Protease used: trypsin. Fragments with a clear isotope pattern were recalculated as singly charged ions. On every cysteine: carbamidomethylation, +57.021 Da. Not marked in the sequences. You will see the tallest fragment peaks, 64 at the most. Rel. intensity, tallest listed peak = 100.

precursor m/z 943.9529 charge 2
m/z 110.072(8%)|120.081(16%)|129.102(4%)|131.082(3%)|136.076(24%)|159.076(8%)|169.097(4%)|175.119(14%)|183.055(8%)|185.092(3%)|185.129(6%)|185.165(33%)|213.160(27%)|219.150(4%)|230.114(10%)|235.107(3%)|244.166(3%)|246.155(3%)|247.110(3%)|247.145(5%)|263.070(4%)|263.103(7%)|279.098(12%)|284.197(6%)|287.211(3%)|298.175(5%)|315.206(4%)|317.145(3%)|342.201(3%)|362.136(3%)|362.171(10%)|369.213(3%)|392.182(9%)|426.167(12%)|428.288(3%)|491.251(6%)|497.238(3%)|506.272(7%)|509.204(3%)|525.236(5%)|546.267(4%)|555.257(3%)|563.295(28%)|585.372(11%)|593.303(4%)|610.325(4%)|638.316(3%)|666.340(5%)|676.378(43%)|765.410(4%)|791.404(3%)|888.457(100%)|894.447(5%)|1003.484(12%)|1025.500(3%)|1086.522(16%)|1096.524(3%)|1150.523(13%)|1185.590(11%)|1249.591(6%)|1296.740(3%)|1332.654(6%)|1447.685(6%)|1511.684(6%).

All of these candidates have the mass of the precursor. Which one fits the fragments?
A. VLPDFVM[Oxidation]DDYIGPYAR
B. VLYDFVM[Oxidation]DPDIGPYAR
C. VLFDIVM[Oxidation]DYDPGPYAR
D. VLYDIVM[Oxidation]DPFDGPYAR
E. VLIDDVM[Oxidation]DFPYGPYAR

(B)
Totals of matched b and y ions: 6 for A, 14 for B, 5 for C, 7 for D and 5 for E.

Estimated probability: 99%
Fragment matches: y1 = 175.119, y2 = 246.155, y4 = 506.272, y5 = 563.295, y6 = 676.378, y7 = 791.404, y8 = 888.457, y9 = 1003.484, y10 = 1150.523, y11 = 1249.591, y13 = 1511.684, b2 = 213.160, b4 = 491.251, b5 = 638.316, y5-NH3 = 546.267, y10-CH4SO = 1086.522, y11-CH4SO = 1185.590, y12-CH4SO = 1332.654, y13-CH4SO = 1447.685, a2 = 185.165, a5 = 610.325, internal-FV-CO = 219.150, internal-YA = 235.107, internal-VM[Oxidation] = 247.110, internal-FV = 247.145, internal-M[Oxidation]D = 263.070, internal-DF = 263.103, internal-YD = 279.098, internal-VM[Oxidation]D = 362.136, internal-DFV = 362.171, internal-LYD = 392.182, internal-YDF = 426.167, internal-DFVM[Oxidation] = 509.204, internal-YDFV = 525.236, F immonium = 120.081, Y immonium = 136.076